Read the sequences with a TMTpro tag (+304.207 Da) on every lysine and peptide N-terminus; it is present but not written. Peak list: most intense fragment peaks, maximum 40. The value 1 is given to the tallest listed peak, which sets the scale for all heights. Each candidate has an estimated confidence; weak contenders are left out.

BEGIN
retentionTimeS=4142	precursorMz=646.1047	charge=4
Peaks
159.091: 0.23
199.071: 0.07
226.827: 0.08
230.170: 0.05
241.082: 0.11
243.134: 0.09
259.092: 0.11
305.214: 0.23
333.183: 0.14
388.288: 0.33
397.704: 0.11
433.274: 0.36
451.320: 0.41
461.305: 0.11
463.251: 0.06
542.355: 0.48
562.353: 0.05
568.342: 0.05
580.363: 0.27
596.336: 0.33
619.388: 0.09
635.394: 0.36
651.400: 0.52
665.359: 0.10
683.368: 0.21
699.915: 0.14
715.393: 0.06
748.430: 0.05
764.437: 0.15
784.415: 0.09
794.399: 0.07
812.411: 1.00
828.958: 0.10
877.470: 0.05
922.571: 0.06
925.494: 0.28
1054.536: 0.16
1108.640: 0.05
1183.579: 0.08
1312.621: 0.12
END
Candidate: QYSELEEEWKAEK
Reliability: 99%
Mods: only the fixed ones; Elemental formula: C98[13C]21H184N20[15N]6O36; Error: +0.1 ppm; Share of listed intensity explained: 85%; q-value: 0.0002; Residues whose order the peaks leave open: none
Peak labels:
imm(W) 159.09
internal EE-H2O 241.08
internal EL 243.13
internal EE 259.09
cleaved tag 305.21
b1 433.27
y1 451.32
y4²⁺ 542.36
y2-H2O 562.35
a2 568.34
y2 580.36
b2 596.34
internal WK 619.39
y5²⁺ 635.39
y3 651.40
b3-H2O 665.36
b3 683.37
y6²⁺ 699.92
internal EWK 748.43
y7²⁺ 764.44
a4 784.42
b4-H2O 794.40
b4 812.41
y8²⁺ 828.96
internal EEWK 877.47
b5 925.49
b6 1054.54
b7 1183.58
b8 1312.62

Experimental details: Proteolysis was carried out with trypsin. Instrument = Orbitrap Fusion Lumos.